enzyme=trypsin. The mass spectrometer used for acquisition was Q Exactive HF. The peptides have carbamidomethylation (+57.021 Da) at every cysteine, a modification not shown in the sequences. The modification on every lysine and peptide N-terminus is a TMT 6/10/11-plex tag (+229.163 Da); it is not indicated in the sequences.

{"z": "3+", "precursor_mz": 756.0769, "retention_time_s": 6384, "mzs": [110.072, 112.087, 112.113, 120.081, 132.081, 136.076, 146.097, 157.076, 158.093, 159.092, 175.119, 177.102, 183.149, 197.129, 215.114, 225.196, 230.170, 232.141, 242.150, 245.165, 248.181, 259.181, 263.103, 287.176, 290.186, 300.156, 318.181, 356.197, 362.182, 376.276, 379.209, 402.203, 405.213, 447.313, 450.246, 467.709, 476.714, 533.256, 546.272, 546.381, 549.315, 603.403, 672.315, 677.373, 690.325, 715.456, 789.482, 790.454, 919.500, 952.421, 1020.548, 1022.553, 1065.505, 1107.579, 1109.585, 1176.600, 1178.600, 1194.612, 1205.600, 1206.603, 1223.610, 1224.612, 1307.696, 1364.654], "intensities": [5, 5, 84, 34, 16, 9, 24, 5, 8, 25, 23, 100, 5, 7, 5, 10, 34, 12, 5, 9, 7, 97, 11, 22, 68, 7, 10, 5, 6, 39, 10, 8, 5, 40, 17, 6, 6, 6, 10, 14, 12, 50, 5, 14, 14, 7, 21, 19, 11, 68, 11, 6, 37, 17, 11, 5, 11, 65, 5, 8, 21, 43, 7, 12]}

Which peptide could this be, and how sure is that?
NSDGSFDLIADLWGVAK
Confidence in the match: 99%

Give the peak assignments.
952.421: b7
603.403: y4
447.313: y2
376.276: y1
1065.505: b8
230.170: whole tag
120.081: immonium F
159.092: immonium W
789.482: y5
690.325: b5
546.381: y3
1364.654: b11
546.272: b3
300.156: int(IAD)
672.315: b5-H2O

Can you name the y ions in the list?
y1, y2, y3, y4 and y5.